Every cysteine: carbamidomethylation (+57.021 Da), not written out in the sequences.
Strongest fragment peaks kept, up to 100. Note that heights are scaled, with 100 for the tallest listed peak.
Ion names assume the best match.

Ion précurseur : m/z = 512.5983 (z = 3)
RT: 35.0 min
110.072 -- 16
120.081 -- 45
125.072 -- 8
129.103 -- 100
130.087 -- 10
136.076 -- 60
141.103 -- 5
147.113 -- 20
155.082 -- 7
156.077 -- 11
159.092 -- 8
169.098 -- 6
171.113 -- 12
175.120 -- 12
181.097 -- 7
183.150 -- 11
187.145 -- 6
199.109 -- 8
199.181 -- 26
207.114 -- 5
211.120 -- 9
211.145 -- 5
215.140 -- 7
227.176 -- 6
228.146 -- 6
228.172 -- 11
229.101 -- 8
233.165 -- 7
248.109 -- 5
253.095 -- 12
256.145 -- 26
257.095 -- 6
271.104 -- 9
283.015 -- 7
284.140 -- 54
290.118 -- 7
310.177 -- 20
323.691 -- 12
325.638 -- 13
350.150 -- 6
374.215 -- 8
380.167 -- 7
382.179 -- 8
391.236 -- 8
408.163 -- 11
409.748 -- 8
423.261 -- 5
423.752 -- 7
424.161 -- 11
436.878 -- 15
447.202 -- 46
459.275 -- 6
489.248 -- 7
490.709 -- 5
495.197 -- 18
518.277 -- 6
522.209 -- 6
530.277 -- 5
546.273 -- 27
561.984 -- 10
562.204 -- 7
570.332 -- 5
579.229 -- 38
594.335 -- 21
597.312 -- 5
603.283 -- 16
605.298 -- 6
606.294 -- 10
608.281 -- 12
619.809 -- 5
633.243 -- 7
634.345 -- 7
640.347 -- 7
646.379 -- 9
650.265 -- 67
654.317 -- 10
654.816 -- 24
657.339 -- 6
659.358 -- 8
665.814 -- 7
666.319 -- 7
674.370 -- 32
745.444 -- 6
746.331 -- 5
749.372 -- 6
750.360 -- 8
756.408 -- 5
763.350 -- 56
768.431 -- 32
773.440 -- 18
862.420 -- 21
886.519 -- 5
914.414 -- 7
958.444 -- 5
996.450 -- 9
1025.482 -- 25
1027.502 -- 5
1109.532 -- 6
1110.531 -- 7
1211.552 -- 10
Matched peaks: y6 (650.265) | imm. Y (136.076) | y7 (763.350) | PWY internal (447.202) | y5 (579.229) | b5 (674.370) | VPWY internal (546.273) | y9 (1025.482) | y11 2+ (654.816) | y8 (862.420) | b6 (773.440) | imm. H (110.072) | y11 3+ (436.878) | y6 2+ (325.638) | y2-H2O (253.095) | b2 (228.172) | y3 (408.163) | GNHD internal (424.161) | y1 (156.077) | y10 2+ (606.294) | y10 (1211.552) | y2 (271.104) | PWYVL internal (659.358) | y7 2+ (382.179) | imm. W (159.092) | AGNH internal (380.167) | y5 2+ (290.118) | y6-NH3 (633.243) | y5-NH3 (562.204) | a6 (745.444) | y4 (522.209) | b5-NH3 (657.339) | b6-NH3 (756.408) | b7 (886.519) | b2-NH3 (211.145) | y7-NH3 (746.331)
Proposed sequence: KVPWYVLAGNHDH, 99%
Modified residues: none
Molecular formula: C72H102N20O18
Calculated monoisotopic mass: 1534.7681 Da
Taxon: Homo sapiens
Order not shown by the fragments: K1-V2

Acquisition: The sample derives from Homo sapiens. Ion dissociation was performed by HCD.